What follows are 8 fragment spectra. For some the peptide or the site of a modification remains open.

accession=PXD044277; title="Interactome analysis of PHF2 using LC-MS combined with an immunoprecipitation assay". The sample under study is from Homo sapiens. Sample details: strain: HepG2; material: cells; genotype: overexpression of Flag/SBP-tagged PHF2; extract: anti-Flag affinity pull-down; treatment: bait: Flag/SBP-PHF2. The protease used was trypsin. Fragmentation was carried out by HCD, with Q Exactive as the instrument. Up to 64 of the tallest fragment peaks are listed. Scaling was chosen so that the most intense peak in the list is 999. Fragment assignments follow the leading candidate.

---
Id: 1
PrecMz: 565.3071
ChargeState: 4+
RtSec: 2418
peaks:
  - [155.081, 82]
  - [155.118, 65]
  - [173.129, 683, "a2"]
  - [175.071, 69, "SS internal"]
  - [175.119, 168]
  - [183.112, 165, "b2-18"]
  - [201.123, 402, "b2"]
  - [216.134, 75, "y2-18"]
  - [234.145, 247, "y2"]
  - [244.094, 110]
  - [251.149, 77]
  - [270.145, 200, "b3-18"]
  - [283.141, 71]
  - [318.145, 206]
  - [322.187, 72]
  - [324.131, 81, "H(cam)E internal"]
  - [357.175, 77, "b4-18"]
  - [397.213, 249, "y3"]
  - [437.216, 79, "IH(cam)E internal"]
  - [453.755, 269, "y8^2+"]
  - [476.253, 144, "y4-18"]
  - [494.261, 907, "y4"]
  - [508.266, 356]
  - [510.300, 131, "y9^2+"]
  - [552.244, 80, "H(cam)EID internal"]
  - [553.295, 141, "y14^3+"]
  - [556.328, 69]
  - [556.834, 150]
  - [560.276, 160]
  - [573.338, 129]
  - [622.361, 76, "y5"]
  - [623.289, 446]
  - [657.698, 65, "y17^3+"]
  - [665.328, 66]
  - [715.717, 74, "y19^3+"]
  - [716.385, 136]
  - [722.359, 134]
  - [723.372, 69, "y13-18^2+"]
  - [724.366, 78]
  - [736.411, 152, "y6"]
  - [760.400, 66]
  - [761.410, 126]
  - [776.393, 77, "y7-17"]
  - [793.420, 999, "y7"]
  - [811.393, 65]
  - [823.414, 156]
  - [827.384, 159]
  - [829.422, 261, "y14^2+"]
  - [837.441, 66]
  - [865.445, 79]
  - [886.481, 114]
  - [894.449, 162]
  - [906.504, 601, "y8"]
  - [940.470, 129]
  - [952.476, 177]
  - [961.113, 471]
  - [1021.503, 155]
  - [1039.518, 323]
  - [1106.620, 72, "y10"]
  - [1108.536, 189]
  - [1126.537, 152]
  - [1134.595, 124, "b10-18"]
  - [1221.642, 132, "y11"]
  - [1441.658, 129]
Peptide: LSSSIIH(cam)EIDSILGNKPYSK (prob. 45%); LSSSIIHE(cam)IDSILGNKPYSK (prob. 25%)
These differ only in where the modification sits.
Neutral mass: 2257.199 Da

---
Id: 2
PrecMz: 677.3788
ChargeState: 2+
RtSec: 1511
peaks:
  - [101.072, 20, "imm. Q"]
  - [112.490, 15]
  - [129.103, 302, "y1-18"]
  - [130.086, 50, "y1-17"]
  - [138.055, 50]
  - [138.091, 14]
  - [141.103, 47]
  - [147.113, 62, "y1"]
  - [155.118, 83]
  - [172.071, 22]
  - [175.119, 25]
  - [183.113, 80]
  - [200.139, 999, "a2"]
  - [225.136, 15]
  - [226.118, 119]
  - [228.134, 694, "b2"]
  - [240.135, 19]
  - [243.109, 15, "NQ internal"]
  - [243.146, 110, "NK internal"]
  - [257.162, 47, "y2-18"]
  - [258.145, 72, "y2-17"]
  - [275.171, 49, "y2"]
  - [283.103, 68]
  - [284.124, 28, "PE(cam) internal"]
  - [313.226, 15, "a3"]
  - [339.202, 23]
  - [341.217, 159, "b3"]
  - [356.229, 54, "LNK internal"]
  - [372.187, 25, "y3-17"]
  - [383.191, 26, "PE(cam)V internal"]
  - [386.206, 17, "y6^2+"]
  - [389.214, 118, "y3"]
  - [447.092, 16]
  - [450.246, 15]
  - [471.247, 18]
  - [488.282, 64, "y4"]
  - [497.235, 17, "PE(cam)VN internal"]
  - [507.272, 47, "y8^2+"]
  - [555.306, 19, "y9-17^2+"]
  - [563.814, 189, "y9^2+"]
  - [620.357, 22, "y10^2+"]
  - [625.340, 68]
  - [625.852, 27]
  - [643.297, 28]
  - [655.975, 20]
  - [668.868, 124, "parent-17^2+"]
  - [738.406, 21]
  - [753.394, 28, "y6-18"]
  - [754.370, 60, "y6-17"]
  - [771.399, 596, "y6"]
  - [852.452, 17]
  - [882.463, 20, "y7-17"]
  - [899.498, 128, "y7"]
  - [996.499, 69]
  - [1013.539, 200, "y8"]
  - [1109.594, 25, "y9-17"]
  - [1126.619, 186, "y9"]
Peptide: NILNKPE(cam)VNQK (prob. 75%)
Neutral mass: 1352.743 Da

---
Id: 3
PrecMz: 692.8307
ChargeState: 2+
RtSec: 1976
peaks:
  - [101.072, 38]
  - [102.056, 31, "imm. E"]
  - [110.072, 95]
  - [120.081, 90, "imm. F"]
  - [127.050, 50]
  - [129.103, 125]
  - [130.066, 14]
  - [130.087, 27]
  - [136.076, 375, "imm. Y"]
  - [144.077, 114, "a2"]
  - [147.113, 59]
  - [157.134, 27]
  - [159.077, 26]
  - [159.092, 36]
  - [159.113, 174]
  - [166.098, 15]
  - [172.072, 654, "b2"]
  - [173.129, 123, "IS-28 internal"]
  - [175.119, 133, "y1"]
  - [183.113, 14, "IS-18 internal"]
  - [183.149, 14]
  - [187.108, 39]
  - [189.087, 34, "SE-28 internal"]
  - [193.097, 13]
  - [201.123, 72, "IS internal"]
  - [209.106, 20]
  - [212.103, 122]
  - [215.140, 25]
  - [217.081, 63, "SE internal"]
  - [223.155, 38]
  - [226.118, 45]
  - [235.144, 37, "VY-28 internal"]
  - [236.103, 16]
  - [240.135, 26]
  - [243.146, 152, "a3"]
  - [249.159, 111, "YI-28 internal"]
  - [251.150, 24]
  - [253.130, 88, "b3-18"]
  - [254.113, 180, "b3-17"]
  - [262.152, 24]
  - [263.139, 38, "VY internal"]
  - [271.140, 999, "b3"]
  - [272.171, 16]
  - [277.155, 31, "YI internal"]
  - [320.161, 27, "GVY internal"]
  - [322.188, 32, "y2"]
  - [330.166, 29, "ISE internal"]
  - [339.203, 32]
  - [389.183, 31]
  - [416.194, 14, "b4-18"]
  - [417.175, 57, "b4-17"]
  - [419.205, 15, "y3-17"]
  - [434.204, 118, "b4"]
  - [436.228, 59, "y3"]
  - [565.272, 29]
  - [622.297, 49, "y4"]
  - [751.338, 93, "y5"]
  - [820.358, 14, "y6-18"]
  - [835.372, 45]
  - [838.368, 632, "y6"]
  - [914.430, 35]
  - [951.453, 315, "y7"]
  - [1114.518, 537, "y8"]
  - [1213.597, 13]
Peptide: NGVYISEE(cam)NFR (prob. 50%); NGVYISE(cam)ENFR (prob. 20%)
These differ only in where the modification sits.
Neutral mass: 1383.647 Da

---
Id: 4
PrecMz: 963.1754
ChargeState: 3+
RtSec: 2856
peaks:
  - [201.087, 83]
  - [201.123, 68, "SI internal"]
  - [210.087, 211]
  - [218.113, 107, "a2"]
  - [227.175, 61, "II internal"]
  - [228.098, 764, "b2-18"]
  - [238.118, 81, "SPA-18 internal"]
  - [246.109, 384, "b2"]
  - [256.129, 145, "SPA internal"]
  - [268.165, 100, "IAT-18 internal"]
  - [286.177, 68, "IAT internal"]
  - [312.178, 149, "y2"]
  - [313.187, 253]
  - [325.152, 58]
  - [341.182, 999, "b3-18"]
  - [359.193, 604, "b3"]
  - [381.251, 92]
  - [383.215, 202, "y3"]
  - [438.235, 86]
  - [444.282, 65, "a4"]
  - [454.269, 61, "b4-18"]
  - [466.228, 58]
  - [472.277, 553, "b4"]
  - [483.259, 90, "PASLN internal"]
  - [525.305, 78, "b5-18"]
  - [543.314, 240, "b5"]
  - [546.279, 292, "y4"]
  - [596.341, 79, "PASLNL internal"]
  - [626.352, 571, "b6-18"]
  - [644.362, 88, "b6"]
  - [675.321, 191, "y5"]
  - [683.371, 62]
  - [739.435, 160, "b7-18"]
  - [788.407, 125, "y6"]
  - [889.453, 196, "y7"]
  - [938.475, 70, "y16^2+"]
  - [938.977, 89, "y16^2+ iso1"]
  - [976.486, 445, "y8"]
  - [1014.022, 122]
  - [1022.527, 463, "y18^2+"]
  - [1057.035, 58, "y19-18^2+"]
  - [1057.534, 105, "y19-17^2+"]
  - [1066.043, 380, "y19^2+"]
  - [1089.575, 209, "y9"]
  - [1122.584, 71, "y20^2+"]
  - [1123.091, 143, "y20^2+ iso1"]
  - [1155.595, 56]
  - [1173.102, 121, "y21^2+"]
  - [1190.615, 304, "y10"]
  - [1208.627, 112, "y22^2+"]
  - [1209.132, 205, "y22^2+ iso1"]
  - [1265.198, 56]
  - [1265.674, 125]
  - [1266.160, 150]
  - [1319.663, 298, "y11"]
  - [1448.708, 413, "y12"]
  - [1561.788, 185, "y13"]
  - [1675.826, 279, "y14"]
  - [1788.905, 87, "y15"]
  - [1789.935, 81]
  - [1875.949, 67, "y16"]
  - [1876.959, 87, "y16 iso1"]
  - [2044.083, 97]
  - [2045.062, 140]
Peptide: (cam)-TSIIATISPASLNLEETLSTLEYAHR (prob. 75%)
Neutral mass: 2886.504 Da

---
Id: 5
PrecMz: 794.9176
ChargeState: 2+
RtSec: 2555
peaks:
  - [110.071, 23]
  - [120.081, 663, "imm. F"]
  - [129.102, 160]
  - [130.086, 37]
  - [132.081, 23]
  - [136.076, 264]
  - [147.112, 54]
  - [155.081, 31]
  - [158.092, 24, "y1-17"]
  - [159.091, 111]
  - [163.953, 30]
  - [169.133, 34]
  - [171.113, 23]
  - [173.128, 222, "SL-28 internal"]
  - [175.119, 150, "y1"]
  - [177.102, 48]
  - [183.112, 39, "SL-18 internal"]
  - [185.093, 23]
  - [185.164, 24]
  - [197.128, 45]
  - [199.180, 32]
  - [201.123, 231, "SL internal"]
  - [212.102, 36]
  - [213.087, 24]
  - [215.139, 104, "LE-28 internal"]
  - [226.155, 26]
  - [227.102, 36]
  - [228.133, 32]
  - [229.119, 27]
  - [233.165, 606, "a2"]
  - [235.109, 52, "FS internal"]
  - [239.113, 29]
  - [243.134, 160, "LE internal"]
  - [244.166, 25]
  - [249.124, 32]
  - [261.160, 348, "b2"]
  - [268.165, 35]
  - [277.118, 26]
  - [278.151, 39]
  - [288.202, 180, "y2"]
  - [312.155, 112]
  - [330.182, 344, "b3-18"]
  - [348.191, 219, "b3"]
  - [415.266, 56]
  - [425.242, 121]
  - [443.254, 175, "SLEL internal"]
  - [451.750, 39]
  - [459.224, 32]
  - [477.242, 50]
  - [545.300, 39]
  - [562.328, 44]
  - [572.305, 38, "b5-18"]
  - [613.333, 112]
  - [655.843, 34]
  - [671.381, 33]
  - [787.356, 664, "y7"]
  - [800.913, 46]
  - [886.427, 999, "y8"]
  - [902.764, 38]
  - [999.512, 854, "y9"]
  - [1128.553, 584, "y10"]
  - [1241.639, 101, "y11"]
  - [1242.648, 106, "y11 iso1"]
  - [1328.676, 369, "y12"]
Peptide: LFSLELVD(-h2o)ESGEIR (prob. 65%); LFSLELVDESGE(-h2o)IR (prob. 10%); LFSLELVDES(-h2o)GEIR (prob. 10%); LFSLELVDE(-h2o)SGEIR (prob. 10%)
These differ only in where the modification sits.
Neutral mass: 1587.821 Da

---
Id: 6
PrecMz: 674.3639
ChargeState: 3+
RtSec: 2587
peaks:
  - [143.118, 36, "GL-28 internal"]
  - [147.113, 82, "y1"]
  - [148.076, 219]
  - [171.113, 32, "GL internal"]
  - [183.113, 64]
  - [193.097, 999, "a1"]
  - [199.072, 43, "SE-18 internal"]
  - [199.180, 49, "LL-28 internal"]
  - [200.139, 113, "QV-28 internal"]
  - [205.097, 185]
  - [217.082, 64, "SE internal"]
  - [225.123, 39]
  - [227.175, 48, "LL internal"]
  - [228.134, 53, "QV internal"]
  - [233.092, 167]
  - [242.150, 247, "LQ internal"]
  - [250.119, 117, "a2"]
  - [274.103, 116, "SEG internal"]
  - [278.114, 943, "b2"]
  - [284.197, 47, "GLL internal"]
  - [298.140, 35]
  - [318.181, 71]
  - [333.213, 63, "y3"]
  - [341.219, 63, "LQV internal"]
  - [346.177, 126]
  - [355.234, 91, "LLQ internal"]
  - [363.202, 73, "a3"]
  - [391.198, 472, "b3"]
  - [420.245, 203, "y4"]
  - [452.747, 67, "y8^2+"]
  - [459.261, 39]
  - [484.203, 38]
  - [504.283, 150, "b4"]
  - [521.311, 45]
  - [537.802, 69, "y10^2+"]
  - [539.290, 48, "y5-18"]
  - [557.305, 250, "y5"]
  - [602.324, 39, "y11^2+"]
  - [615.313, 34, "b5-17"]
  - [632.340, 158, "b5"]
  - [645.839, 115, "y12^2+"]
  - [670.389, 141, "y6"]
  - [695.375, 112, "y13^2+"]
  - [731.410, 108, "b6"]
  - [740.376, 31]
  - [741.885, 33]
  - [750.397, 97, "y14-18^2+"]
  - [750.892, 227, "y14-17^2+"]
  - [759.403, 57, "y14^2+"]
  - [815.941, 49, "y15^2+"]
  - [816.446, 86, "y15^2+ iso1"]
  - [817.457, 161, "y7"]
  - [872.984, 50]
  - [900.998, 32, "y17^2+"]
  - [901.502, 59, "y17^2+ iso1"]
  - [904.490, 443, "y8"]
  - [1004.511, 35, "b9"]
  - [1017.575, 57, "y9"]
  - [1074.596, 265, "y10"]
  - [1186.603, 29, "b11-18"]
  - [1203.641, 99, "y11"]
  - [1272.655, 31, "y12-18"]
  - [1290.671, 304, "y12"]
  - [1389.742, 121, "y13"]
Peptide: (cam)-YGLLQVSEGLSFLHSSVK (prob. 90%)
Monoisotopic mass: 2020.0629 Da | Backbone bonds with an ion: 16 of 17 | Neutral mass: 2020.070 Da

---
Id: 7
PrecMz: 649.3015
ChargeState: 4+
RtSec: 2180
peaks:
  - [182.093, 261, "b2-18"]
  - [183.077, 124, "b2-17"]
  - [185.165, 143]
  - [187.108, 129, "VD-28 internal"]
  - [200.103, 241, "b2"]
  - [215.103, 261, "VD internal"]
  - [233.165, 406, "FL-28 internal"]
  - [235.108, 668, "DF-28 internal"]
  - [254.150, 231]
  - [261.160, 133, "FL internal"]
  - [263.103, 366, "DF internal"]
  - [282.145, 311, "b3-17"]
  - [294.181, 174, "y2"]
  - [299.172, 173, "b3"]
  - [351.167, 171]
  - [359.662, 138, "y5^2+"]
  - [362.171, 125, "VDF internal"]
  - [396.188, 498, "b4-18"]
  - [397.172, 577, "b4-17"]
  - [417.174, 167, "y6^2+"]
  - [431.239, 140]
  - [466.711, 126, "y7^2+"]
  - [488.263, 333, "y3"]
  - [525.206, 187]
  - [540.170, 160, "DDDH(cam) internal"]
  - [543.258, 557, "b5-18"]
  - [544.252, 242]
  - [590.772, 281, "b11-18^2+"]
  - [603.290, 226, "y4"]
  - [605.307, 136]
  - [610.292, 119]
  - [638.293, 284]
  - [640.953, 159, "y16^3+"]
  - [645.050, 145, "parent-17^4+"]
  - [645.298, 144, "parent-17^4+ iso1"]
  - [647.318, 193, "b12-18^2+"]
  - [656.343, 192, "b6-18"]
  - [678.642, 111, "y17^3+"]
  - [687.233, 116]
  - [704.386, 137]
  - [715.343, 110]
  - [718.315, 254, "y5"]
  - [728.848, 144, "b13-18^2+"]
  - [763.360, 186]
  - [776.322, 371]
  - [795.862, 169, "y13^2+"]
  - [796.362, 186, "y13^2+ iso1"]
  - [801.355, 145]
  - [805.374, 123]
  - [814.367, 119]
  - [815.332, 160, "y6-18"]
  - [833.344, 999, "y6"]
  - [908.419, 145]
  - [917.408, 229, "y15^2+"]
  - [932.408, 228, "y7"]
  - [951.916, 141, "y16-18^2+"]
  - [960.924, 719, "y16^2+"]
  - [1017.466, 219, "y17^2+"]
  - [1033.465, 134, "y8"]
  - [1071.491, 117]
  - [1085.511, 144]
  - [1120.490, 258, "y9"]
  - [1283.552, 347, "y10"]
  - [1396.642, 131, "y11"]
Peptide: QAVDFLSNEGHIYSTVDDDH(cam)FK (prob. 60%); QAVDFLSNEGHIYSTVDDD(cam)HFK (prob. 10%)
These differ only in where the modification sits.
Neutral mass: 2593.177 Da

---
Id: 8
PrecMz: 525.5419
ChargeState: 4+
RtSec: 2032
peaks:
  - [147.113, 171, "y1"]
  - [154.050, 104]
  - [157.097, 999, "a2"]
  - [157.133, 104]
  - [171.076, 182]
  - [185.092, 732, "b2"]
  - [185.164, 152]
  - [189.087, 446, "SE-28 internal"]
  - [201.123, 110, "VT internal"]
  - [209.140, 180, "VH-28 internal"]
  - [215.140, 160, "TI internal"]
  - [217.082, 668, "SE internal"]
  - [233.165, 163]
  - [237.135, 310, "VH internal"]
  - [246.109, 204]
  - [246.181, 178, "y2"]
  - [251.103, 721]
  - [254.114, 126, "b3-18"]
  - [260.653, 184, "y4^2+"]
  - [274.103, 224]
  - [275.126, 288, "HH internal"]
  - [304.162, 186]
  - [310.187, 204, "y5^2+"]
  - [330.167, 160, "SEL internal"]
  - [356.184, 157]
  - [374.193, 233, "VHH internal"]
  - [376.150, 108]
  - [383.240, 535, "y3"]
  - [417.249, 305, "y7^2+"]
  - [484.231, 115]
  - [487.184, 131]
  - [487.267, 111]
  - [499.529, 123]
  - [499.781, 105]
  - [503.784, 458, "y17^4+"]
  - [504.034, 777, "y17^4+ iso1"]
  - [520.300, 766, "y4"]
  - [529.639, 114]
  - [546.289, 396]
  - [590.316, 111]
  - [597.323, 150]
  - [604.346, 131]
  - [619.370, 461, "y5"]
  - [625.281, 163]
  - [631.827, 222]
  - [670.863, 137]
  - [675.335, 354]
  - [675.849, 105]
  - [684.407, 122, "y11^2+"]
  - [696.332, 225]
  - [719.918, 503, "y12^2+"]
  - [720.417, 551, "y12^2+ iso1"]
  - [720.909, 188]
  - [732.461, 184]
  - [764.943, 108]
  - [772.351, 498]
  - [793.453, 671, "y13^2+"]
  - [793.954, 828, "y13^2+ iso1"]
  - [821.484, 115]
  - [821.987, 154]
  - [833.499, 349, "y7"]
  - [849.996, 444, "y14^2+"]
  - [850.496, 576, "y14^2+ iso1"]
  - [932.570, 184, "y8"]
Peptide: SPSELFAQH(cam)IVTIVHHVK (prob. 70%)
Neutral mass: 2098.138 Da